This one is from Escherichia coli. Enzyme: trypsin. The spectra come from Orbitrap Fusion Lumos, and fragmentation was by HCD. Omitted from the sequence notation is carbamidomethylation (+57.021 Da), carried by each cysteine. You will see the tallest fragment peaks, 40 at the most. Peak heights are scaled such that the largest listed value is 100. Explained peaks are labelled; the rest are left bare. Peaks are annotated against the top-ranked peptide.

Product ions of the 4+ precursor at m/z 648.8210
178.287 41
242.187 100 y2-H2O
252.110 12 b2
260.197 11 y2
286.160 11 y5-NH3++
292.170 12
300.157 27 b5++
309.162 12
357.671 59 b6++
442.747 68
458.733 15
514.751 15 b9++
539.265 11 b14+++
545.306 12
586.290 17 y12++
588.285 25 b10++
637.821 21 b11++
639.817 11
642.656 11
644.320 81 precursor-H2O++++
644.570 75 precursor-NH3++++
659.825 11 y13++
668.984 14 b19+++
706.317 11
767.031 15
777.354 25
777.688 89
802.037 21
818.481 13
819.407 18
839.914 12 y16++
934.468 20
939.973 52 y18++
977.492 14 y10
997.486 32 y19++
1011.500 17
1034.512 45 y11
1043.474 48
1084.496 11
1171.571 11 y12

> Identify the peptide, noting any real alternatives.
HNLPHN(deam)SLNFVFHGGSGSTAQEIK
Certainty: confident, 98%

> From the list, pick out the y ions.
y2, y10, y11, y12, y13, y16, y18 and y19.

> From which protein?
Fructose-bisphosphate aldolase class 2 (fbaA, P0AB72), residues 253 to 276.

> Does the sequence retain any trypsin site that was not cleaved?
Zero missed sites.

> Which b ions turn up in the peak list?
b2, b5, b6, b9, b10, b11, b14 and b19.